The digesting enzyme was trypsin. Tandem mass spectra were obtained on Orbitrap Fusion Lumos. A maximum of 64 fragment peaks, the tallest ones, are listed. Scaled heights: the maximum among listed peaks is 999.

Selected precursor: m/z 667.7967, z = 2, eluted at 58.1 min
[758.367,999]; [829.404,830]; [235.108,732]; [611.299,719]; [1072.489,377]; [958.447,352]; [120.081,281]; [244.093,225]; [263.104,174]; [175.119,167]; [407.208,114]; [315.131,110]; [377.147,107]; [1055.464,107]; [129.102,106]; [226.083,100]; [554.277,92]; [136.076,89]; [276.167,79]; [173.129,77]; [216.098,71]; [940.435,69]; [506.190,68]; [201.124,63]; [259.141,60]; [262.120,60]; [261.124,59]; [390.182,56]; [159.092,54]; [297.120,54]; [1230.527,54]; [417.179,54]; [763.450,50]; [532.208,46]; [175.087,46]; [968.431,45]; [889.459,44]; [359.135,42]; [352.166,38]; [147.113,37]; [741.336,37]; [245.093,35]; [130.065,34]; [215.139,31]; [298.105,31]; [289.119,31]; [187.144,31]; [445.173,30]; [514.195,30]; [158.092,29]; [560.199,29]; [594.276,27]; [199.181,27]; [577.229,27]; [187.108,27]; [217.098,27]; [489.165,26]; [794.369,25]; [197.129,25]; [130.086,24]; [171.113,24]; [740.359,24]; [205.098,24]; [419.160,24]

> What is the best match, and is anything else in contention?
{"DFNEAFGFMTR": "99%"}

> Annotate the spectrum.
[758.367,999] [y6]; [829.404,830] [y7]; [235.108,732] [a2]; [611.299,719] [y5]; [1072.489,377] [y9]; [958.447,352] [y8]; [120.081,281] [immonium F]; [244.093,225] [internal NE]; [263.104,174] [b2]; [175.119,167] [y1]; [407.208,114] [y3]; [315.131,110] [internal NEA]; [377.147,107] [b3]; [1055.464,107] [y9-NH3]; [129.102,106] [?]; [226.083,100] [internal NE-H2O]; [554.277,92] [y4]; [136.076,89] [?]; [276.167,79] [y2]; [173.129,77] [?]; [216.098,71] [internal NE-CO]; [940.435,69] [y8-H2O]; [506.190,68] [b4]; [201.124,63] [?]; [259.141,60] [y2-NH3]; [262.120,60] [internal FN]; [261.124,59] [?]; [390.182,56] [y3-NH3]; [159.092,54] [?]; [297.120,54] [internal NEA-H2O]; [1230.527,54] [?]; [417.179,54] [?]; [763.450,50] [?]; [532.208,46] [?]; [175.087,46] [?]; [968.431,45] [?]; [889.459,44] [?]; [359.135,42] [b3-H2O]; [352.166,38] [internal FGF]; [147.113,37] [?]; [741.336,37] [y6-NH3]; [245.093,35] [b2-H2O]; [130.065,34] [?]; [215.139,31] [?]; [298.105,31] [?]; [289.119,31] [?]; [187.144,31] [?]; [445.173,30] [?]; [514.195,30] [?]; [158.092,29] [y1-NH3]; [560.199,29] [b5-NH3]; [594.276,27] [y5-NH3]; [199.181,27] [?]; [577.229,27] [b5]; [187.108,27] [?]; [217.098,27] [?]; [489.165,26] [b4-NH3]; [794.369,25] [?]; [197.129,25] [?]; [130.086,24] [?]; [171.113,24] [?]; [740.359,24] [y6-H2O]; [205.098,24] [internal FG]; [419.160,24] [?]

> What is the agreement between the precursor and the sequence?
The m/z calculates to 667.7953, so the error is +2.0 ppm.

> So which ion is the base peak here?
The ion at m/z 758.367 is y6, corresponding to the last 6 residues (FGFMTR), charge 1+.

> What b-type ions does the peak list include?
b2, b3, b4 and b5.